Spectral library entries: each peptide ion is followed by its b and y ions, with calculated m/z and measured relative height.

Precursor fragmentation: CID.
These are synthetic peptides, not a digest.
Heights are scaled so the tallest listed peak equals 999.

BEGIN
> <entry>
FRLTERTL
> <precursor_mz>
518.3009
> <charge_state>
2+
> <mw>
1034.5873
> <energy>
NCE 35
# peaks
[233.150, 111] = y2+
[304.177, 333] = b2+
[389.251, 555] = y3+
[402.230, 833] = b6++
[417.261, 111] = b3+
[444.767, 222] = y7++
[452.754, 166] = b7++
[619.341, 500] = y5+
[647.351, 555] = b5+
[732.425, 999] = y6+
END

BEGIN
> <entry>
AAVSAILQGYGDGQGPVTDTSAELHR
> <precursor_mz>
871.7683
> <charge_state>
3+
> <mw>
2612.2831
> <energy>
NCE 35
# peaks
[400.219, 50] = b5+
[407.214, 20] = y7++
[425.262, 30] = y3+
[464.728, 30] = y8++
[513.303, 100] = b6+
[515.252, 80] = y9++
[554.305, 30] = y4+
[613.312, 60] = y11++
[625.342, 20] = y5+
[626.387, 140] = b7+
[641.823, 190] = y12++
[705.852, 40] = y13++
[712.374, 40] = y6+
[734.363, 130] = y14++
[754.446, 150] = b8+
[791.876, 160] = y15++
[811.467, 110] = b9+
[813.421, 40] = y7+
[820.387, 500] = y16++
[901.919, 250] = y17++
[928.448, 30] = y8+
[930.430, 999] = y18++
[974.531, 130] = b10+
[994.459, 350] = y19++
[1029.496, 20] = y9+
[1031.552, 40] = b11+
[1051.001, 579] = y20++
[1107.543, 370] = y21++
[1143.062, 140] = y22++
[1146.579, 30] = b12+
[1186.578, 210] = y23++
[1203.600, 10] = b13+
[1220.093, 20] = b25++
[1236.112, 20] = y24++
[1271.630, 40] = y25++
[1331.659, 70] = b14+
[1388.680, 20] = b15+
[1467.719, 10] = y14+
[1584.802, 20] = b17+
END

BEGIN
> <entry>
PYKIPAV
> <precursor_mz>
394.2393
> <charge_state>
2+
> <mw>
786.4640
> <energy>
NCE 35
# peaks
[118.086, 40] = y1+
[189.123, 50] = y2+
[261.123, 200] = b2+
[286.176, 480] = y3+
[300.181, 40] = b5++
[335.700, 999] = b6++
[389.218, 20] = b3+
[399.260, 40] = y4+
[502.302, 290] = b4+
[527.355, 509] = y5+
[599.355, 60] = b5+
[670.392, 180] = b6+
[690.419, 420] = y6+
END

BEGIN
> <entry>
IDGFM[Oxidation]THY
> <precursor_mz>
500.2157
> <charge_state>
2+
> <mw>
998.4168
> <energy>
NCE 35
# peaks
[182.081, 243] = y1+
[229.118, 338] = b2+
[286.140, 40] = b3+
[319.140, 40] = y2+
[386.160, 122] = y6++
[409.679, 81] = b7++
[420.188, 122] = y3+
[433.208, 40] = b4+
[443.674, 54] = y7++
[567.223, 230] = y4+
[580.244, 27] = b5+
[714.292, 81] = y5+
[771.313, 999] = y6+
[818.350, 67] = b7+
[886.340, 338] = y7+
END

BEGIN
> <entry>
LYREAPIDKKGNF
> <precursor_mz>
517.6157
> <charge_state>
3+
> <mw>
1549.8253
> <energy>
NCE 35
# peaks
[166.086, 73] = y1+
[277.155, 29] = b2+
[280.129, 59] = y2+
[281.653, 15] = b4++
[297.174, 264] = y5++
[317.171, 44] = b5++
[337.151, 29] = y3+
[354.687, 132] = y6++
[365.698, 925] = b6++
[411.229, 59] = y7++
[422.240, 132] = b7++
[433.256, 73] = b3+
[459.756, 632] = y8++
[465.246, 191] = y4+
[479.753, 118] = b8++
[495.274, 397] = y9++
[543.801, 59] = b9++
[559.796, 15] = y10++
[562.298, 382] = b4+
[593.341, 250] = y5+
[607.848, 88] = b10++
[633.336, 999] = b5+
[636.359, 147] = b11++
[637.846, 118] = y11++
[693.380, 779] = b12++
[708.367, 911] = y6+
[719.378, 220] = y12++
[730.388, 73] = b6+
[821.452, 191] = y7+
[843.472, 147] = b7+
[918.504, 88] = y8+
[958.499, 367] = b8+
[1086.594, 44] = b9+
END

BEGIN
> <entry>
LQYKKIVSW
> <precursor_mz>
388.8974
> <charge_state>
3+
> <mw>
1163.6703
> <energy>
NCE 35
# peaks
[205.097, 372] = y1+
[242.150, 406] = b2+
[267.158, 17] = b4++
[292.129, 220] = y2+
[380.739, 34] = y6++
[405.213, 51] = b3+
[437.281, 169] = b7++
[462.271, 660] = y7++
[480.797, 999] = b8++
[526.300, 356] = y8++
[533.308, 34] = b4+
[632.377, 119] = y5+
END

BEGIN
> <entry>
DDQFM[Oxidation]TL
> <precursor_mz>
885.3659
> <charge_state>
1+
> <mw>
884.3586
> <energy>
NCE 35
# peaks
[359.120, 40] = b3+
[380.185, 90] = y3+
[506.188, 90] = b4+
[527.253, 160] = y4+
[653.224, 859] = b5+
[655.312, 110] = y5+
[754.271, 999] = b6+
[770.339, 40] = y6+
END

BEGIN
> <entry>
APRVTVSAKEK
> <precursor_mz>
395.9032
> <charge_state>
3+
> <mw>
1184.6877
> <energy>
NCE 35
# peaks
[147.113, 60] = y1+
[238.147, 40] = y4++
[263.161, 110] = b5++
[276.155, 80] = y2+
[281.663, 509] = y5++
[312.695, 80] = b6++
[325.198, 40] = b3+
[331.198, 110] = y6++
[356.211, 80] = b7++
[381.721, 90] = y7++
[404.250, 90] = y3+
[424.267, 70] = b4+
[455.777, 40] = b9++
[475.287, 270] = y4+
[509.306, 90] = y9++
[520.298, 220] = b10++
[525.314, 480] = b5+
[557.833, 200] = y10++
[562.320, 999] = y5+
[624.383, 280] = b6+
[661.388, 80] = y6+
[711.415, 30] = b7+
[782.452, 40] = b8+
END